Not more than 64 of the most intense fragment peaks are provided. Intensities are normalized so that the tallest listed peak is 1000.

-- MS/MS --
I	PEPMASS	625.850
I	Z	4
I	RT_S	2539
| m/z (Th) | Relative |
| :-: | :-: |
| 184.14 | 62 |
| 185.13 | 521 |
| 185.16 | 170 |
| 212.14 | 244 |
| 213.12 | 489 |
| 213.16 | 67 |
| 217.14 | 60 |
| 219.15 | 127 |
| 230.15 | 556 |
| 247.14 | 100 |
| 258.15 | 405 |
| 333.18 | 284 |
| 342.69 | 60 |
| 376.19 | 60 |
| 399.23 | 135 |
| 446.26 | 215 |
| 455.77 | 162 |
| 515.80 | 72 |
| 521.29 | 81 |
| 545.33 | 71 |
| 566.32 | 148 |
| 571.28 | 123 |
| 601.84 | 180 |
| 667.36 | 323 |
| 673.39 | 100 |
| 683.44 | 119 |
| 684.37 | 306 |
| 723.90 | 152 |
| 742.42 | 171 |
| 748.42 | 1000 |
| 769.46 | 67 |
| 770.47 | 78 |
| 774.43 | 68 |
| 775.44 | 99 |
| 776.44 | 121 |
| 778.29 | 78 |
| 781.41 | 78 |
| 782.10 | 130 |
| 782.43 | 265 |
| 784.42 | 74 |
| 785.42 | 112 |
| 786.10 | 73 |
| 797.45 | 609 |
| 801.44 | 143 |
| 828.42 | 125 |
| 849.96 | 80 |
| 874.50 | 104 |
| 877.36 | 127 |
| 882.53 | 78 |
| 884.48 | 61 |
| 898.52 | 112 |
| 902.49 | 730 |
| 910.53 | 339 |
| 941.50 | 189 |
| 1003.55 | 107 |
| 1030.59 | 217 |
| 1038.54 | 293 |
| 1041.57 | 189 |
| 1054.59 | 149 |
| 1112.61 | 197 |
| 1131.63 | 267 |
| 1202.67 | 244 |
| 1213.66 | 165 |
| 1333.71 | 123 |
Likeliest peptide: [Carbamidomethyl]-VTPSRTEIIIMATKTQQVLGEK (55%) / other (45%)
Fragment annotation: {"748.42": "y20+++", "902.49": "y8+", "230.15": "a2+", "258.15": "b2+", "667.36": "y12++", "684.37": "int(PSRTEI)", "333.18": "y3+", "1131.63": "y10+", "782.43": "y21+++ iso1", "1202.67": "y11+", "1030.59": "y9+", "446.26": "y4+", "941.50": "b8+", "601.84": "y11++", "742.42": "b20+++", "185.16": "int(VL-CO)", "723.90": "y13++", "1054.59": "b9+", "566.32": "y10++", "801.44": "y7+", "782.10": "y21+++", "828.42": "b7+", "1333.71": "y12+", "571.28": "int(PSRTE)", "785.42": "b21+++", "673.39": "y6+", "784.42": "y7-NH3+", "515.80": "y9++", "545.33": "y5+", "213.16": "int(VL)", "884.48": "y8-H2O+"}

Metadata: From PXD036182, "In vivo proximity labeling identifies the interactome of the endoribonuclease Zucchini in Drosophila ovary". organism=Drosophila melanogaster. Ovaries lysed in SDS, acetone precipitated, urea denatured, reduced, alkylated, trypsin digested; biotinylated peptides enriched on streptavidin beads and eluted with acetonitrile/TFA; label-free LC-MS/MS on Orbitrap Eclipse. Experimental condition: material: ovary; extract: streptavidin-enriched biotinylated peptides. Proteins were subjected to digestion with trypsin. Instrument: Orbitrap Eclipse; fragmentation: HCD.